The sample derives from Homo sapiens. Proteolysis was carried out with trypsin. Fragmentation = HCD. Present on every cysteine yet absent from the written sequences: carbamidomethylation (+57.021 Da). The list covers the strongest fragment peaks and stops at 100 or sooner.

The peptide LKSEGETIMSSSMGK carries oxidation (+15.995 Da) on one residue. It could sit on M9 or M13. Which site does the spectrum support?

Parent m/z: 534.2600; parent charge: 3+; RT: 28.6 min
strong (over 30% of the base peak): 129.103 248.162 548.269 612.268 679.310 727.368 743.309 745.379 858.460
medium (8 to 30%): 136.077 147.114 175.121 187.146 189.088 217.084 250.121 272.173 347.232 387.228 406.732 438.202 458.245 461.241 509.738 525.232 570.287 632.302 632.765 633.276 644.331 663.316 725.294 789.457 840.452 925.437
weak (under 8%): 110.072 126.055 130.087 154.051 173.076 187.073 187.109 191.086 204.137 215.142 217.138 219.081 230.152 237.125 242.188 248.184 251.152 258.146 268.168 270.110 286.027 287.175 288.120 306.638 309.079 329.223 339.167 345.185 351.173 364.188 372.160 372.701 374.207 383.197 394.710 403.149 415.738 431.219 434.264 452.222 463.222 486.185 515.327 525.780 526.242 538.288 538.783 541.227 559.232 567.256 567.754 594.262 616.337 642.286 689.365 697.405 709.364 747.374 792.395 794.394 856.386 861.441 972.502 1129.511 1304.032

The modified site is M13, giving LKSEGETIMSSSM[+15.9949]GK. A modification at M13 accounts for y4+ at 438.202, y5+ at 525.232 and y6+ at 612.268, whereas one at M9 does not.

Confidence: high
Fragment assignments: 147.114: y1+; 204.137: y2+; 351.173: y3+; 438.202: y4+; 525.232: y5+; 612.268: y6+; 306.638: y6++; 743.309: y7+; 372.160: y7++; 856.386: y8+; 242.188: b2+; 329.223: b3+; 258.146: b5++; 644.331: b6+; 745.379: b7+; 858.460: b8+; 129.103: y1-H2O+; 130.087: y1-NH3+; 187.109: y2-NH3+; 287.175: y3-CH4SO+; 374.207: y4-CH4SO+; 461.241: y5-CH4SO+; 548.269: y6-CH4SO+; 594.262: y6-H2O+; 679.310: y7-CH4SO+; 725.294: y7-H2O+; 792.395: y8-CH4SO+; 727.368: b7-H2O+; 364.188: b7-H2O++; 840.452: b8-H2O+; 616.337: a6+; 187.073: internal-EG; 187.146: internal-TI-CO; 189.088: internal-SE-CO; 191.086: internal-MS-CO; 215.142: internal-TI; 217.084: internal-SE; 219.081: internal-MS; 270.110: internal-GET-H2O; 288.120: internal-GET; 403.149: internal-SEGE